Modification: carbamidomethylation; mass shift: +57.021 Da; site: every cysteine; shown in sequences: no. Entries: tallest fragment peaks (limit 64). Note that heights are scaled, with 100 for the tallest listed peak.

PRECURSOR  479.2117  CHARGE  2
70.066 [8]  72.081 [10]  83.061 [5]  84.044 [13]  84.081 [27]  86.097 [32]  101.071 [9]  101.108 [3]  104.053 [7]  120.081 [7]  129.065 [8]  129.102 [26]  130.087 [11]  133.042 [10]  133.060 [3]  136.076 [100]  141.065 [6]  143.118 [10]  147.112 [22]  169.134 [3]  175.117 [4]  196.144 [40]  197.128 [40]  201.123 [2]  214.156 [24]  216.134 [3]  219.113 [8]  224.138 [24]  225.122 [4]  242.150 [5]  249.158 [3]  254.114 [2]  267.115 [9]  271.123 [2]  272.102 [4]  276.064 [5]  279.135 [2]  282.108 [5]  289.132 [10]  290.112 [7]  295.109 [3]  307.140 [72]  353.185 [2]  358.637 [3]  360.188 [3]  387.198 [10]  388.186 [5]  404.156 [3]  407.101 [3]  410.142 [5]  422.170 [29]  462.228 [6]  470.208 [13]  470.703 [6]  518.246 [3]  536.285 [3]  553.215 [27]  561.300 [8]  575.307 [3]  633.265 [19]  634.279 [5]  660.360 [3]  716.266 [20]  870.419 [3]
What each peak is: 147.112: y1 | 307.140: y2 | 422.170: y3 | 553.215: y4 | 716.266: y5 | 358.637: y5++ | 242.150: b2 | 129.102: y1-H2O | 130.087: y1-NH3 | 289.132: y2-H2O | 290.112: y2-NH3 | 404.156: y3-H2O | 224.138: b2-H2O | 225.122: b2-NH3 | 387.198: b3-H2O | 388.186: b3-NH3 | 518.246: b4-H2O | 633.265: b5-H2O | 101.071: a1 | 214.156: a2 | 470.208: precursor-H2O++ | 470.703: precursor-NH3++ | 267.115: int. YM-CO | 276.064: int. DC | 295.109: int. YM | 407.101: int. MDC | 84.044: Imm-Q-NH3 | 84.081: Imm-K-NH3 | 86.097: Imm-L/I | 101.108: Imm-K | 104.053: Imm-M | 133.042: Imm-C(cam) | 136.076: Imm-Y
Best hit: QLYMDCK
Confidence in the match: 99%
Mods: only the fixed ones; Monoisotopic mass: 956.4096 Da; Intensity explained: 72%; Observed mass: 956.409 Da

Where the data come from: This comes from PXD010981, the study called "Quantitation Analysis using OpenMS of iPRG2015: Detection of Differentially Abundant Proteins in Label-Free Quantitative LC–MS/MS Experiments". Material from Saccharomyces cerevisiae was analysed. Proteins were subjected to digestion with trypsin. Peptides were fragmented with HCD and the spectra were recorded on Q Exactive.